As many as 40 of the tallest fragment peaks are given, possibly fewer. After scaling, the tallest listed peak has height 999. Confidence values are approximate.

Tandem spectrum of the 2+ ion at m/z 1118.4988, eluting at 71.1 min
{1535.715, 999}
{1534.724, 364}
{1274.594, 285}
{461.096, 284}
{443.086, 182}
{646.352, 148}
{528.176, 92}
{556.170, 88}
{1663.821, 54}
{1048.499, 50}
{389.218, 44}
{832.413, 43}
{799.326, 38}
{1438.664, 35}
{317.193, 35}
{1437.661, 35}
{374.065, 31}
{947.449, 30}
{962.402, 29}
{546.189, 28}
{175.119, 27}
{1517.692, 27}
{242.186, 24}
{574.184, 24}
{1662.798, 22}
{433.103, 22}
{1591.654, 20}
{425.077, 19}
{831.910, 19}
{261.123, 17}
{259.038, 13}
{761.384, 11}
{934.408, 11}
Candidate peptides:
1. C[Pyro-carbamidomethyl]DDSIKPYPETWDSLEAAR (prob. 0.75)
2. none of these (prob. 0.25)
Peaks accounted for: 175.119 y(1); 242.186 int. IK; 259.038 b(2); 261.123 int. PY; 317.193 y(3); 374.065 b(3); 389.218 int. KPY; 433.103 a(4); 443.086 b(4)-H2O; 461.096 b(4); 546.189 a(5); 556.170 b(5)-H2O; 574.184 b(5); 646.352 y(6); 761.384 y(7); 799.326 b(7); 831.910 y(14)²⁺; 947.449 y(8); 962.402 b(8); 1048.499 y(9); 1274.594 y(11); 1437.661 y(12); 1438.664 y(12) M+1; 1517.692 y(13)-NH3; 1534.724 y(13); 1662.798 y(14)

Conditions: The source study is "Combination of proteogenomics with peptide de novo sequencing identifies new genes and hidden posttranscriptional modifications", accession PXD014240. Organism of origin: Sordaria macrospora. Experimental condition: strain: R19027 (wild type); genotype: wild type; genome: PRJNA391581; material: mycelium; time: 7 days; medium: BMM liquid medium; method: trypsin digestion, pH 8. Enzyme used for proteolysis: trypsin.